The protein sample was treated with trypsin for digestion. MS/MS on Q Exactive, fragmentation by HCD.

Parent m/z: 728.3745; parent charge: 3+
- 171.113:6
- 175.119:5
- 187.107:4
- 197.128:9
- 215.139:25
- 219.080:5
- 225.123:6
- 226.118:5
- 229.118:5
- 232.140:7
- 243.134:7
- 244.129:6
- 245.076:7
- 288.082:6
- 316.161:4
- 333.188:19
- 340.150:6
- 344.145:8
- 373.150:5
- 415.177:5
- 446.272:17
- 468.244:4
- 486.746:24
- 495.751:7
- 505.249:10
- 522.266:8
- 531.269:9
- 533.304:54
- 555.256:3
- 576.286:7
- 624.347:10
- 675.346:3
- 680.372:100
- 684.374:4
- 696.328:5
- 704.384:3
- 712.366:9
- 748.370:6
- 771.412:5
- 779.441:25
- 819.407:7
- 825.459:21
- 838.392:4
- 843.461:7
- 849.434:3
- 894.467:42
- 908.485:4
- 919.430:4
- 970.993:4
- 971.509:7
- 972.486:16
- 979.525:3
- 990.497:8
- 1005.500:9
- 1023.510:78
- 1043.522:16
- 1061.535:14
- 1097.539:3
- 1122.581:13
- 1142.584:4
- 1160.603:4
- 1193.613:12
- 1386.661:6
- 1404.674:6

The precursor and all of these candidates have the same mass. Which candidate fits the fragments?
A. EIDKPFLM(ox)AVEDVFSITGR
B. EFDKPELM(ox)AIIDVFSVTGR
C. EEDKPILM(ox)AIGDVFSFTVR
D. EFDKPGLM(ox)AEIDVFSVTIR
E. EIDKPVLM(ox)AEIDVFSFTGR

Candidate A, EIDKPFLM(ox)AVEDVFSITGR.

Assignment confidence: confident
Assignments: 171.11 -> int AV | 175.12 -> y1 | 215.14 -> a2 | 219.08 -> int M(ox)A | 225.12 -> b2-H2O | 229.12 -> int ID | 232.14 -> y2 | 243.13 -> b2 | 244.13 -> int DK | 245.08 -> int ED | 316.16 -> y3-NH3 | 333.19 -> y3 | 340.15 -> b3-H2O | 344.15 -> int VED | 446.27 -> y4 | 468.24 -> b4-H2O | 486.75 -> b8-H2O^2 | 495.75 -> b8^2 | 505.25 -> int PFLM(ox) | 522.27 -> b9-H2O^2 | 531.27 -> b9^2 | 533.30 -> y5 | 576.29 -> int PFLM(ox)A | 680.37 -> y6 | 712.37 -> b6-H2O | 779.44 -> y7 | 843.46 -> b7 | 849.43 -> y15^2 | 894.47 -> y8 | 970.99 -> y17^2 | 972.49 -> b8-H2O | 990.50 -> b8 | 1005.50 -> y9-H2O | 1023.51 -> y9 | 1043.52 -> b9-H2O | 1061.54 -> b9 | 1122.58 -> y10 | 1142.58 -> b10-H2O | 1160.60 -> b10 | 1193.61 -> y11 | 1386.66 -> b12-H2O | 1404.67 -> b12